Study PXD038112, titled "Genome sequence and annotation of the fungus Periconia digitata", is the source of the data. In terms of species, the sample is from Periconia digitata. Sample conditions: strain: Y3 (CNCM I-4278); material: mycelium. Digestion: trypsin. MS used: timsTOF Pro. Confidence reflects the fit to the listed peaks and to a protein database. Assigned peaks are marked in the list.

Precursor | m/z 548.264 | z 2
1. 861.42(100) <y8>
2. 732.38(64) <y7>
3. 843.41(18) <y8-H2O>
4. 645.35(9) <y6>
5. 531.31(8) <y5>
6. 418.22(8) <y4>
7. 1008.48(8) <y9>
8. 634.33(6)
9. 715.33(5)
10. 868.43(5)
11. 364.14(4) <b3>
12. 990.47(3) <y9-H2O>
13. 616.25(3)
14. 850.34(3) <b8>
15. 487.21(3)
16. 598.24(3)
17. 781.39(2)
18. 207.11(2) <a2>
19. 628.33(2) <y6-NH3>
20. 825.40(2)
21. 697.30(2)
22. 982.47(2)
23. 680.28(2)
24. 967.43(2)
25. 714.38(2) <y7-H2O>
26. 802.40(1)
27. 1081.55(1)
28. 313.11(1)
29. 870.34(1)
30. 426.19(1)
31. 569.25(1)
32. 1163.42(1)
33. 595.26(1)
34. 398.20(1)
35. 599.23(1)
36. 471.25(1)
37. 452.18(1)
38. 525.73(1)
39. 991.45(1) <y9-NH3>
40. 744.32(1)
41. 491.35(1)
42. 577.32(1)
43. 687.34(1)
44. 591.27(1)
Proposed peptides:
  SFESNLGDVK: high
PTMs: none | Cleavages seen: 7 of 9 | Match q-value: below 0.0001 | Protein match: Uncharacterized protein (PDIGIT_LOCUS9452, A0A9W4UIK0) | Location: 782-791 | Protein's organism: Periconia digitata | Neutral mass: 1094.513 Da